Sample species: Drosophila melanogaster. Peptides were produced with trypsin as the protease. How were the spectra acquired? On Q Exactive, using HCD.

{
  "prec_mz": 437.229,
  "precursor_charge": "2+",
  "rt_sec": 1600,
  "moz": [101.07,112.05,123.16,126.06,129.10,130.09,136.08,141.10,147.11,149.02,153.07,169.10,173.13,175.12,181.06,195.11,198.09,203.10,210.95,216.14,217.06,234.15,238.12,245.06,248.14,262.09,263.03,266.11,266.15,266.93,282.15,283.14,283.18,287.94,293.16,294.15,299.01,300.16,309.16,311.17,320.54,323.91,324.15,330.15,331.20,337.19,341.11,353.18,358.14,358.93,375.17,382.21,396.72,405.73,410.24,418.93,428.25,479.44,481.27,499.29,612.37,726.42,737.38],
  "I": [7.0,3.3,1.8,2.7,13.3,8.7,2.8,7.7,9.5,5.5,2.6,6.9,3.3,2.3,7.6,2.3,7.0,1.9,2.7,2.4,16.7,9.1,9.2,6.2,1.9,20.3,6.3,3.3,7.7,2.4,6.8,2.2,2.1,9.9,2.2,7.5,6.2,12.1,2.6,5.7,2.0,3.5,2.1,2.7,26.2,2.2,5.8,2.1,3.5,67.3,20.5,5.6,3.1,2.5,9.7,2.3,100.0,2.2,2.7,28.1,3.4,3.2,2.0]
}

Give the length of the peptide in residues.
Residues: 8.

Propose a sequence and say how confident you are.
M[Oxidation]NLAPPSK (firm)

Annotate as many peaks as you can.
  129.10 y_1-H2O
  130.09 y_1-NH3
  141.10 AP-CO internal
  147.11 y_1
  169.10 AP internal
  195.11 PP internal
  198.09 b_2-CH4SO
  216.14 y_2-H2O
  234.15 y_2
  245.06 b_2-NH3
  262.09 b_2
  266.15 APP internal
  282.15 PPS internal
  311.17 b_3-CH4SO
  331.20 y_3
  358.14 b_3-NH3
  375.17 b_3
  382.21 b_4-CH4SO
  410.24 y_4-H2O
  428.25 y_4
  499.29 y_5
  612.37 y_6
  726.42 y_7